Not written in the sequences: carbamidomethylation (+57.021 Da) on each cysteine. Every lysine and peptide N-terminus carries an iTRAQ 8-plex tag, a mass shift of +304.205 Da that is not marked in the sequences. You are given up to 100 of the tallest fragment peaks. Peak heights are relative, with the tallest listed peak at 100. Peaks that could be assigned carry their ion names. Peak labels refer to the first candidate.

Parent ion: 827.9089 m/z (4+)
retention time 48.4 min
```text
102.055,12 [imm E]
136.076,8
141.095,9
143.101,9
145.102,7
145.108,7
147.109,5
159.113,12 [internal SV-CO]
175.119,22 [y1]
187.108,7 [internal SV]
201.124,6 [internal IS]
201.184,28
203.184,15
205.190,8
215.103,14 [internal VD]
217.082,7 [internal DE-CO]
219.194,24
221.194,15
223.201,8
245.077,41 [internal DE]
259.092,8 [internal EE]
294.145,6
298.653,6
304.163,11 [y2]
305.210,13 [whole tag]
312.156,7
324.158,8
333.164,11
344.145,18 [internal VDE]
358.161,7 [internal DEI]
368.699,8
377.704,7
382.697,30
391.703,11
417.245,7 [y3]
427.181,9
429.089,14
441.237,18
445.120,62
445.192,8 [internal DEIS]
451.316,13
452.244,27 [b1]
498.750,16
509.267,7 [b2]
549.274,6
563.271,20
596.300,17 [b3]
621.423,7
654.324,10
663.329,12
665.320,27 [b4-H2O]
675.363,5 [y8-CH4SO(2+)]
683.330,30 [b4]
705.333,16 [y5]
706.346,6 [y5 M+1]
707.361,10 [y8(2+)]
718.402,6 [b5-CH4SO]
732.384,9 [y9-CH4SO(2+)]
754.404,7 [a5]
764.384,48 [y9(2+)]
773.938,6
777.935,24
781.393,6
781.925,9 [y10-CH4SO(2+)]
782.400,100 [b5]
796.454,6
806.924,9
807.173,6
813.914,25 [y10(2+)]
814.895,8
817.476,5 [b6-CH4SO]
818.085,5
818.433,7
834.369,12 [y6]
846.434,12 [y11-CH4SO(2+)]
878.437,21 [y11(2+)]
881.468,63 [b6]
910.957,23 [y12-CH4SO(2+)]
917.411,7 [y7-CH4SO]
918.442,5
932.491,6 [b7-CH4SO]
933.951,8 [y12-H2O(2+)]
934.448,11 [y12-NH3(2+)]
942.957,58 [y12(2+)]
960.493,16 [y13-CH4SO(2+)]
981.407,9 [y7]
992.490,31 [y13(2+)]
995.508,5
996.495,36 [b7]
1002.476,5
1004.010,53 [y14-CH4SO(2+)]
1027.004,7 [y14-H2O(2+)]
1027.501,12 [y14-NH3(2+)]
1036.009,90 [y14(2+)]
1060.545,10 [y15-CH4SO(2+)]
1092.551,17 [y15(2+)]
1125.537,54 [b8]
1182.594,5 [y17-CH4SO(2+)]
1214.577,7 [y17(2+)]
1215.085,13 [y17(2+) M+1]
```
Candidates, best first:
1) M[+15.9949]GSSVVDEISVEEVNKM[+15.9949]ECQLER | 0.99
Elemental formula: C122[13C]14H230N36[15N]2O50S3
Calculated mass: 3307.6196 Da
Precursor mass error: -3.9 ppm
Matched intensity: 69%
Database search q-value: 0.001
Measured neutral mass: 3307.606 Da
Order taken from the database: C19-Q20

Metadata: Species of origin: Rattus rattus. The sample: material: INS-1E insulinoma cells; strain: INS-1E. Cleavage enzyme: trypsin. Fragmentation was carried out by HCD, with LTQ Orbitrap Velos as the instrument.